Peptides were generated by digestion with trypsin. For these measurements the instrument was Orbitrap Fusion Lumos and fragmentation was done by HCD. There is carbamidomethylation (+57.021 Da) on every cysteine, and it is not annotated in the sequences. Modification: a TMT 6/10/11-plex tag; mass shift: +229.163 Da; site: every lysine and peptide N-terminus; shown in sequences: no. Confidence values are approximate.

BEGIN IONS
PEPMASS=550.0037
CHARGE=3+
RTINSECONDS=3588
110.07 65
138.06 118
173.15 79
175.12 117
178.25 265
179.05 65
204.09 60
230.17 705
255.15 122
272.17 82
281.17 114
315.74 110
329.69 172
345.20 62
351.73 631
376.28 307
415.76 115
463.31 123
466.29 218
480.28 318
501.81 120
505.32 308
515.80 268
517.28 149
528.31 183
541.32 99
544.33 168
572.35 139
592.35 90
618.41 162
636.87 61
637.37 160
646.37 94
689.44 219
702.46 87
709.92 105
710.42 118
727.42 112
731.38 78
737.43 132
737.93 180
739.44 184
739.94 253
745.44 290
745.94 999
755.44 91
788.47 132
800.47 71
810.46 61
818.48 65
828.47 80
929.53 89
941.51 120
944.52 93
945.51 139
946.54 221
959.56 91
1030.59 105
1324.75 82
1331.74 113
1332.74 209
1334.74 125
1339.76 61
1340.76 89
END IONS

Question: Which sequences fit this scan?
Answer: KDQQ[+0.9840]AIEK
Assignment confidence: near certain, 98%

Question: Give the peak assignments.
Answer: y1 = 376.28, y2 = 505.32, y3 = 618.41, y4 = 689.44, y5 = 818.48, y6 = 946.54, b2 = 702.46, b2(2+) = 351.73, b3(2+) = 415.76, b4 = 959.56, b4(2+) = 480.28, b5 = 1030.59, b5(2+) = 515.80, b6(2+) = 572.35, b7(2+) = 636.87, y5-H2O = 800.47, y6-NH3 = 929.53, prec-NH3(3+) = 544.33, cleaved tag = 230.17